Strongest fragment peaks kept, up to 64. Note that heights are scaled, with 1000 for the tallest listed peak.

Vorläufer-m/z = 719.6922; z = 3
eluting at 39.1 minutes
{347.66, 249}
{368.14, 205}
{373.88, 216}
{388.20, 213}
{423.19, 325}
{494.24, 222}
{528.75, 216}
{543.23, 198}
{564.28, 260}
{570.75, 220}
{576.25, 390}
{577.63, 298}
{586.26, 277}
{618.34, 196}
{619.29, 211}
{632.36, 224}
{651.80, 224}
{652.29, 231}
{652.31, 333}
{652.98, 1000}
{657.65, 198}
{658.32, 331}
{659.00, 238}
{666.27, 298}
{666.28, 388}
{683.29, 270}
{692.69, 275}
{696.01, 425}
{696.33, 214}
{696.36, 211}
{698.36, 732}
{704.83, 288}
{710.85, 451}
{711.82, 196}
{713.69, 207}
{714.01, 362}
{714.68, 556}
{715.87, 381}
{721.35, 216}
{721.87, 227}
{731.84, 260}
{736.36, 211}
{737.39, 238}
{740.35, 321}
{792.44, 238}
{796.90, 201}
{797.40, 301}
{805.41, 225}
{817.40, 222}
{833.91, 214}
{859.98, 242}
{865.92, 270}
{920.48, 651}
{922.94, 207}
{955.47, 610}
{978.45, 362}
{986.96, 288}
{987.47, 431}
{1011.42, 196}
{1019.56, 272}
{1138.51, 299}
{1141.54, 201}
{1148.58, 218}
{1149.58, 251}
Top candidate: AIQDHLLEVEQSKDQM[Oxidation]EK (prob. 99%)
Modifications: oxidation on M16
Elemental formula: C90H149N25O34S
Calculated monoisotopic mass: 2156.0419 Da
Explained intensity: 38%
Organism: Homo sapiens
Order not fixed by the main ion series: D4-H5, L7-E8, Q11-K13, D14-Q15, M16-K18
Fragment assignments:
423.19: y3
494.24: int IQDH
619.29: y10++
658.32: y16+++
666.28: y5
696.01: y17+++
698.36: p-CH4SO+++
713.69: p-H2O+++
714.01: p-NH3+++
731.84: y12-NH3++
737.39: b13-H2O++
740.35: y12++
796.90: y13++
920.48: b8
922.94: y15++
978.45: y16-NH3++
986.96: y16++
987.47: y16++ isotope
1019.56: b9
1138.51: y9
1148.58: b10
1149.58: b10 isotope

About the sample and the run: Material from Homo sapiens was analysed. Recorded for this sample: material: cerebral cortex; clinical group: Alzheimer disease; extract: sarkosyl-insoluble fraction. The digesting enzyme was trypsin. Instrument | timsTOF Pro.